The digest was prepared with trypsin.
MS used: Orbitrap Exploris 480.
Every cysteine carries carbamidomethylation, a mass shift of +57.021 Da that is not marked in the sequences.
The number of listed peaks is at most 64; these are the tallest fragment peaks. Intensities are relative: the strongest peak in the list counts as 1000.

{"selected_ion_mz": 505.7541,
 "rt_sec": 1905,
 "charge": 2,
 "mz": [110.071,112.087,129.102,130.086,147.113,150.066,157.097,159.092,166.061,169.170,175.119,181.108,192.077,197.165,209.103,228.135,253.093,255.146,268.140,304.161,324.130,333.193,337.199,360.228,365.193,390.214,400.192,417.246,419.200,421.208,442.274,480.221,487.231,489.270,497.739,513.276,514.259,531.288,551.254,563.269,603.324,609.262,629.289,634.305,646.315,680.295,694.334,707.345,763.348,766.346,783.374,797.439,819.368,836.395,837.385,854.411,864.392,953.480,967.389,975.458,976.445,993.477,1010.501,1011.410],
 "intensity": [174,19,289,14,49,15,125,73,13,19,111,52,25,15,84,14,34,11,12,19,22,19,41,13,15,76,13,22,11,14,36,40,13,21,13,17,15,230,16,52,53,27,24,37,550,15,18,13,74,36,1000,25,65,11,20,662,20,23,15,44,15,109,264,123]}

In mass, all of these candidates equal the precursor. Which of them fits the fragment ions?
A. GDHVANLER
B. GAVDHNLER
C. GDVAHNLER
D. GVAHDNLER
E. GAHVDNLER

D fits best. b and y ions with a match: 8 for A, 10 for B, 8 for C, 14 for D and 10 for E.

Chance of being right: 99%
Fragment assignments: {"y6": 783.374, "y7": 854.411, "y5": 646.315, "a2": 129.102, "precursor": 1010.501, "y4": 531.288, "imm. H": 110.071, "b2": 157.097, "y1": 175.119, "int(AH)": 209.103, "b8-NH3": 819.368, "int(AH-CO)": 181.108, "a4": 337.199, "b5": 480.221, "y6-NH3": 766.346, "int(HD)": 253.093, "y5-NH3": 629.289, "y8": 953.480, "int(AHD)": 324.130, "y3": 417.246, "y7-NH3": 837.385, "imm. R-NH3": 112.087, "y2": 304.161, "y4-H2O": 513.276, "b4": 365.193, "y4-NH3": 514.259, "b3": 228.135, "b7": 707.345, "b8": 836.395, "y7-NH3++": 419.200}